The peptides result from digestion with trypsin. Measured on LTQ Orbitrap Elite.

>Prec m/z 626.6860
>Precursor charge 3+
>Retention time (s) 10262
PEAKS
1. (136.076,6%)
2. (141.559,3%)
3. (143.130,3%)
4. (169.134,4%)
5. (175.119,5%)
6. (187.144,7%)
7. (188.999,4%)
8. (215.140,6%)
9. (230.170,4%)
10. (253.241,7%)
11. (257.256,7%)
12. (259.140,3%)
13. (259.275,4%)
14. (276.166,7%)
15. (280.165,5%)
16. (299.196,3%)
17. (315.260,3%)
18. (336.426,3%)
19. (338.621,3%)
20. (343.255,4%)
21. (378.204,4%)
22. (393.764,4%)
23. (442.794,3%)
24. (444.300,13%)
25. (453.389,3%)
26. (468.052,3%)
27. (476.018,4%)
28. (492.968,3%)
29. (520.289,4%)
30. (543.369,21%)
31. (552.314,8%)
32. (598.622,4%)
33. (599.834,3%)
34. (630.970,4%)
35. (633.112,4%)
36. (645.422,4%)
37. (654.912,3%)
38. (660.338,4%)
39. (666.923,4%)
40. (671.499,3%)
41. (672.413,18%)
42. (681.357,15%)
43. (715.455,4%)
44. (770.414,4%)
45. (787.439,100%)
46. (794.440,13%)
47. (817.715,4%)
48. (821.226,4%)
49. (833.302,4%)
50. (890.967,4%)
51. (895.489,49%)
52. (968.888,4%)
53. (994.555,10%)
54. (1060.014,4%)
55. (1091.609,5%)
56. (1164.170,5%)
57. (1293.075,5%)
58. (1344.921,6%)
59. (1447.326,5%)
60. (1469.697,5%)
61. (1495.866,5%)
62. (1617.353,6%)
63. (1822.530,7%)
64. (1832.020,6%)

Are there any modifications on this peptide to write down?
Yes, the following: a TMT 6/10/11-plex tag on the N-terminus.

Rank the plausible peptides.
[+229.1629]-LTVEDPVTLEYITR (confidence 0.99)

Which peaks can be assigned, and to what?
136.076 imm. Y
175.119 y1
187.144 internal TL-CO
215.140 internal TL
230.170 intact tag
259.140 y2-NH3
276.166 y2
315.260 a1
343.255 b1
378.204 internal YIT
444.300 b2
543.369 b3
552.314 y4
672.413 b4
681.357 y5
787.439 b5
794.440 y6
895.489 y7
994.555 y8
1091.609 y9

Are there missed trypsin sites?
None.

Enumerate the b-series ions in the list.
b1, b2, b3, b4 and b5.